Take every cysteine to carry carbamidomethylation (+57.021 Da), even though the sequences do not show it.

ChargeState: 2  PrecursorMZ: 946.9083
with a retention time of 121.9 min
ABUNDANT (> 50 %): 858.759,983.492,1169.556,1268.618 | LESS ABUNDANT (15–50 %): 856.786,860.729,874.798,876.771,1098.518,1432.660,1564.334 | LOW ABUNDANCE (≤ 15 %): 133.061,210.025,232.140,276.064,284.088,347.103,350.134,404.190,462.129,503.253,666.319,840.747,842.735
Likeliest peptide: DCEGYVADGLFYVGDGR [confident, 99%]
Modifications: only the fixed ones; Share of listed intensity explained: 53%; Cleavages seen: 10 of 16; Precursor neutral mass: 1891.802 Da
Identified fragments: y2 (232.140) | y4 (404.190) | y5 (503.253) | y6 (666.319) | y9 (983.492) | y10 (1098.518) | y11 (1169.556) | y12 (1268.618) | b2 (276.064) | b4 (462.129) | internal-CEG (347.103) | internal-EGY (350.134)

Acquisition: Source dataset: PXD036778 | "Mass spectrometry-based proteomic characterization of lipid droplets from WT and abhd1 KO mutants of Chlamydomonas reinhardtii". Organism: Chlamydomonas reinhardtii. Sample conditions: material: isolated lipid droplets; treatment: nitrogen starvation; genotype: abhd1-1 knockout. For digestion, trypsin was used. The instrument was Q Exactive HF.